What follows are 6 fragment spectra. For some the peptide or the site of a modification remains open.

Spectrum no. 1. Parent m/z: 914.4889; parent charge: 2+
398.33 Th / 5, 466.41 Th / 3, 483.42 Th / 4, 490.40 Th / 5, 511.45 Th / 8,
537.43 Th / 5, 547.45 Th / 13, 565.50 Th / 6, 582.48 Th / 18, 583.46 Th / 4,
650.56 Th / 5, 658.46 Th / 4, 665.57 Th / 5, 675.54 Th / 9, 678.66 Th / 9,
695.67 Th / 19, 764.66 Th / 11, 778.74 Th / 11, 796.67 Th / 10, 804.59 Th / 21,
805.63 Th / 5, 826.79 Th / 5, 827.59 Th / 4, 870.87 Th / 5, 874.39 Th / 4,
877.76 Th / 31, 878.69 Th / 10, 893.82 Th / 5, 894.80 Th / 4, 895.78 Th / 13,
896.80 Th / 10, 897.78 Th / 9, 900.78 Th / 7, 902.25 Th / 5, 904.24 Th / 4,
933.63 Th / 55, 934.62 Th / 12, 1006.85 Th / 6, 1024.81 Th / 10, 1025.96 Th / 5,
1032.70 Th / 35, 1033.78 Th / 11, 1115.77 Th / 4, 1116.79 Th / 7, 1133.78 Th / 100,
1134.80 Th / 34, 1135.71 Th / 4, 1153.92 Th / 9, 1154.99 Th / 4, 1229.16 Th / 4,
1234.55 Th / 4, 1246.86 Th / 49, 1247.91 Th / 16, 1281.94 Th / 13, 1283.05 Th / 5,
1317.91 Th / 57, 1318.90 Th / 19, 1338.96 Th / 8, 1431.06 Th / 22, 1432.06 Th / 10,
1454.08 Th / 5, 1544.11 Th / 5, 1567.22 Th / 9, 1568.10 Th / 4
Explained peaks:
490.40 → y4
547.45 → y5
675.54 → y6
804.59 → y7
933.63 → y8
1032.70 → y9
1133.78 → y10
1246.86 → y11
1317.91 → y12
1431.06 → y13
1544.11 → y14
398.33 → b4
511.45 → b5
582.48 → b6
695.67 → b7
796.67 → b8
895.78 → b9
1024.81 → b10
1153.92 → b11
1281.94 → b12
1338.96 → b13
1454.08 → b14
658.46 → y6-NH3
1115.77 → y10-H2O
1116.79 → y10-NH3
650.56 → y12-H2O++
565.50 → b6-NH3
678.66 → b7-NH3
778.74 → b8-H2O
877.76 → b9-H2O
1006.85 → b10-H2O
583.46 → b6 isotope
805.63 → y7 isotope
934.62 → y8 isotope
1025.96 → b10 isotope
1033.78 → y9 isotope
1134.80 → y10 isotope
1154.99 → b11 isotope
1247.91 → y11 isotope
1283.05 → b12 isotope
1318.90 → y12 isotope
1432.06 → y13 isotope
Top candidate: VGQIIAITVEEQGDIDK (secure)
Error: +0.4 ppm; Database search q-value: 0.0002; From protein: Acetyltransferase component of pyruvate dehydrogenase complex (SELMODRAFT_121442, D8RIN1); Order taken from the database: V1-Q3, I15-K17

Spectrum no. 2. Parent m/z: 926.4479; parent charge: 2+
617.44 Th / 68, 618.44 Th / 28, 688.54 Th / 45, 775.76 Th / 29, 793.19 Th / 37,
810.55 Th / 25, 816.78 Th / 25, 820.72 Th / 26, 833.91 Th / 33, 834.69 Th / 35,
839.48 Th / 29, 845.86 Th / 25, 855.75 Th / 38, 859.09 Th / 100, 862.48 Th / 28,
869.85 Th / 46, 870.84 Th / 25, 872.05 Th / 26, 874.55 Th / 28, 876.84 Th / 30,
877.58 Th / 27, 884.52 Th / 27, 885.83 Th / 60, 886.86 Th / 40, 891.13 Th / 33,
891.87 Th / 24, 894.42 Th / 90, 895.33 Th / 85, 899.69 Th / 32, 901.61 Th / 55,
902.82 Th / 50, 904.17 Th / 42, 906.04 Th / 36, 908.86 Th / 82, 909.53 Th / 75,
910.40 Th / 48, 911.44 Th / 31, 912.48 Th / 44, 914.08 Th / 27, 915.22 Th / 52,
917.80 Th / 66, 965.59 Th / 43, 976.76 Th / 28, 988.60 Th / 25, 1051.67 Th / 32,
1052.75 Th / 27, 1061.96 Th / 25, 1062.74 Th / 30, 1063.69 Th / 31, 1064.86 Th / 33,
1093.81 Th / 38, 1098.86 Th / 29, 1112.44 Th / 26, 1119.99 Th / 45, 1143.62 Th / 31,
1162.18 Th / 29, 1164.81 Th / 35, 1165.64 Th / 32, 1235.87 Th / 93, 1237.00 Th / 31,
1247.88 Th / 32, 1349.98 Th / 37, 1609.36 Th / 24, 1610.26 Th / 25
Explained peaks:
617.44 → y6
688.54 → y7
1349.98 → y13
1051.67 → b9
1164.81 → b10
1235.87 → b11
917.80 → precursor-H2O++
618.44 → y6 isotope
1052.75 → b9 isotope
1165.64 → b10 isotope
1237.00 → b11 isotope
Top candidate: [Acetyl]-M[Oxidation]DVVTSTQMLAGQGIDK (favoured); [Acetyl]-MDVVTSTQM[Oxidation]LAGQGIDK (outside chance)
The peaks do not settle the modification site.
From protein: MPN domain-containing protein (SELMODRAFT_174670, D8RVI1)

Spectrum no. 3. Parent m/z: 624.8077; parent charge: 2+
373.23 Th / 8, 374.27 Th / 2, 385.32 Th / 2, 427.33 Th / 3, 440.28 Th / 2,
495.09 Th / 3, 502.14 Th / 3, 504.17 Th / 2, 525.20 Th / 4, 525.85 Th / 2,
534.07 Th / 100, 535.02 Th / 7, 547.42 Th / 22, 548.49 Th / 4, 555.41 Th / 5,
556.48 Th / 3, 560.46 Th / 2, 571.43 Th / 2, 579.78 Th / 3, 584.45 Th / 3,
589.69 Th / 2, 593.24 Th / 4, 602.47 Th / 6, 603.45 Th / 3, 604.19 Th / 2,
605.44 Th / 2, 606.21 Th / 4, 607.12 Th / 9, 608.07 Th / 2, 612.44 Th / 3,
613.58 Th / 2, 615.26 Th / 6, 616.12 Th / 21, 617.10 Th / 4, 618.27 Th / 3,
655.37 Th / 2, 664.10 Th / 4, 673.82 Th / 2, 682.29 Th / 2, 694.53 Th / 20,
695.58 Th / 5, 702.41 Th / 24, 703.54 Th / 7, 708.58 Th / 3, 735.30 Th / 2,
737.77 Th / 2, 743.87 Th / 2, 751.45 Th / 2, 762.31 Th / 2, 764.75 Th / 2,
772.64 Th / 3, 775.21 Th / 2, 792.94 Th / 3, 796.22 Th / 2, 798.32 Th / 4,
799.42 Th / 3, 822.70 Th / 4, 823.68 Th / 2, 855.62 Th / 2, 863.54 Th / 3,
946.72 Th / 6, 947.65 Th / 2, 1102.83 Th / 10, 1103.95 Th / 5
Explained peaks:
547.42 → y5
694.53 → y6
822.70 → y7
534.07 → y9++
427.33 → b4
555.41 → b5
702.41 → b6
1102.83 → b10
616.12 → precursor-H2O++
548.49 → y5 isotope
695.58 → y6 isotope
703.54 → b6 isotope
823.68 → y7 isotope
1103.95 → b10 isotope
Top candidate: [Gln->pyro-Glu]-QAPFQM[Oxidation]PFGVK (secure)
Error: -0.0 ppm; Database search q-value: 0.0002; From protein: Gamma carbonic anhydrase (SELMODRAFT_145865, D8RCC3); Order taken from the database: Q1-A2, P3-F4, P7-V10

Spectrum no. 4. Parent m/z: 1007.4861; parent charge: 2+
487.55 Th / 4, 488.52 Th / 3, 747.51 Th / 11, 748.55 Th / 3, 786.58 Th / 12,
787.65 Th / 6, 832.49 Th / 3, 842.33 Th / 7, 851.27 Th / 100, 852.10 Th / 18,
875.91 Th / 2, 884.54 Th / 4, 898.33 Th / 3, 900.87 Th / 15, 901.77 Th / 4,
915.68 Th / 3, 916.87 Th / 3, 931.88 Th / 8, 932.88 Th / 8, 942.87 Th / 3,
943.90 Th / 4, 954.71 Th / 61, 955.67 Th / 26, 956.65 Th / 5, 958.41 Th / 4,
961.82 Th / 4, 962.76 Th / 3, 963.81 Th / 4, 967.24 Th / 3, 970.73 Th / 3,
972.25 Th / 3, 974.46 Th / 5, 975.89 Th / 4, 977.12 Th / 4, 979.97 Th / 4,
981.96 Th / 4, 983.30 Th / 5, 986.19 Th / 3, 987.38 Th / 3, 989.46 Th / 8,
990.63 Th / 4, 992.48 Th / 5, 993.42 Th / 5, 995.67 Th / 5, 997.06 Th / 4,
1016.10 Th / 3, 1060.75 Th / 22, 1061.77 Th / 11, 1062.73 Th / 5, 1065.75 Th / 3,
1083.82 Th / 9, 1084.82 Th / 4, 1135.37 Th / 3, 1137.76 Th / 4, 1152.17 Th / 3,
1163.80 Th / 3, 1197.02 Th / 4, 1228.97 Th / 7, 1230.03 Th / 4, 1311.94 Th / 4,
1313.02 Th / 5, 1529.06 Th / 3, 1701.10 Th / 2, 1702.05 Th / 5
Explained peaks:
487.55 → y5
786.58 → y8
954.71 → y10
1083.82 → y11
1197.02 → y12
1311.94 → y13
1701.10 → y16
851.27 → y16++
900.87 → y17++
1060.75 → b9
1228.97 → b11
1065.75 → y11-H2O
787.65 → y8 isotope
955.67 → y10 isotope
1061.77 → b9 isotope
1084.82 → y11 isotope
1230.03 → b11 isotope
Top candidate: DVVPYEDLEPAPSDPAATK (probable)
Error: -0.1 ppm; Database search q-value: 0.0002; Order taken from the database: D1-V2, P4-E6, P10-A11, P12-D14, P15-K19

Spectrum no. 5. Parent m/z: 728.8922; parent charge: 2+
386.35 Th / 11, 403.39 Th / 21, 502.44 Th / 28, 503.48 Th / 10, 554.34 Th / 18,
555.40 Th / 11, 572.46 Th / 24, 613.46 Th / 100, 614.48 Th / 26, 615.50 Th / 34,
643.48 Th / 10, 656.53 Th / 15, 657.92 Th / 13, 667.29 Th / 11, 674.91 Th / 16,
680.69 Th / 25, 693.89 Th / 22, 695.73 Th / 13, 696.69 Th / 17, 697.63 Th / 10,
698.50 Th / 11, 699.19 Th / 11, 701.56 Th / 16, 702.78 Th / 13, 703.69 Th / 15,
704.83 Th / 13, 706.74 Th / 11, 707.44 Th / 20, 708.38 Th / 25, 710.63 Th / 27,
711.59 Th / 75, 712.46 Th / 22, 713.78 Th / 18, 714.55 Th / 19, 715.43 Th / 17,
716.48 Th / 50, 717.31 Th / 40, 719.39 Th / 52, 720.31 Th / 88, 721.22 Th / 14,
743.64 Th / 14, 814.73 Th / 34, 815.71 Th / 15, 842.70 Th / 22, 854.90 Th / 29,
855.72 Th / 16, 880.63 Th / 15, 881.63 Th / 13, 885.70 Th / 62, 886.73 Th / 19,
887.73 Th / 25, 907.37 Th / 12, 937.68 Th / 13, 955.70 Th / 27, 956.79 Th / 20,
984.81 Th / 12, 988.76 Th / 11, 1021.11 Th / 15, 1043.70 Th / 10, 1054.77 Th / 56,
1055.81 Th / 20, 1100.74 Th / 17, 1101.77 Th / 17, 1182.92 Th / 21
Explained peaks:
403.39 → y3
502.44 → y4
615.50 → y5
743.64 → y6
814.73 → y7
885.70 → y8
984.81 → y9
572.46 → b6
643.48 → b7
714.55 → b8
842.70 → b9
955.70 → b10
1054.77 → b11
1182.92 → b12
386.35 → y3-NH3
554.34 → b6-H2O
937.68 → b10-H2O
720.31 → precursor-H2O++
503.48 → y4 isotope
815.71 → y7 isotope
886.73 → y8 isotope
956.79 → b10 isotope
1055.81 → b11 isotope
Top candidate: AASDQVAAQLVQQK (secure)
Error: +1.2 ppm; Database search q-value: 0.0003; From protein: ACB domain-containing protein (SELMODRAFT_20979, D8SN17); Order taken from the database: A1-Q5, Q13-K14

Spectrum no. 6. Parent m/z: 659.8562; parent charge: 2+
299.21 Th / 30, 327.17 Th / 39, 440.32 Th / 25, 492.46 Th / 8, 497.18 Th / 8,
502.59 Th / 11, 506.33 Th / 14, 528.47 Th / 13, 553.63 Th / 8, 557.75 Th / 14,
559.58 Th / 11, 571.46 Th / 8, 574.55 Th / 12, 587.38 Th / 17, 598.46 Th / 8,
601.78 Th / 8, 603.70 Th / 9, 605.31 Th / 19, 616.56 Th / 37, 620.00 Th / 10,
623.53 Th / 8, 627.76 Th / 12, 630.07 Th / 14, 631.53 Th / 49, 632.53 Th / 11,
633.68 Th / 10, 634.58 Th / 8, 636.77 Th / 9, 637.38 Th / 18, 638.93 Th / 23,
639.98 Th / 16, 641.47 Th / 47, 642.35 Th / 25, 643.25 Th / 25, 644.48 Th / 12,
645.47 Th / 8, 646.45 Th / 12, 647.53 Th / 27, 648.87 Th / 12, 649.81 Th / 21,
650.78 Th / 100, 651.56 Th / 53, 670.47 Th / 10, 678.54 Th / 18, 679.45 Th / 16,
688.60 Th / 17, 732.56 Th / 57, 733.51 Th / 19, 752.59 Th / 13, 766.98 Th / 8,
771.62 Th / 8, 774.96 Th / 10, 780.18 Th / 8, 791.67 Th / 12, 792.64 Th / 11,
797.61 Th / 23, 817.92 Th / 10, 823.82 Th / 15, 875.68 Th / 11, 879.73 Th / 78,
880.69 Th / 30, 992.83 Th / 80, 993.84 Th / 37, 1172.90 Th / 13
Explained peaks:
574.55 → y6
631.53 → y7
732.56 → y8
879.73 → y9
992.83 → y10
497.18 → y10++
327.17 → b2
440.32 → b3
587.38 → b4
688.60 → b5
1172.90 → b11
670.47 → b5-H2O
299.21 → a2
650.78 → precursor-H2O++
632.53 → y7 isotope
733.51 → y8 isotope
880.69 → y9 isotope
993.84 → y10 isotope
Top candidate: YYLFTGGGTVLK (secure)
Error: +0.7 ppm; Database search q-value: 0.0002; Order taken from the database: G7-L11

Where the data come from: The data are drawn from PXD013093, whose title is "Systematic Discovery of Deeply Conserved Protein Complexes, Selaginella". Sample origin: Selaginella moellendorffii. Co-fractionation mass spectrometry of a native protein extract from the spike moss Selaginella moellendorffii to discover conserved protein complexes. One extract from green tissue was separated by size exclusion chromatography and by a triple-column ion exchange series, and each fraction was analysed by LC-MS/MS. The enzyme used for digestion was trypsin. Measured on Orbitrap Fusion Lumos. Fragments were measured at unit resolution, so match them within 0.5 m/z.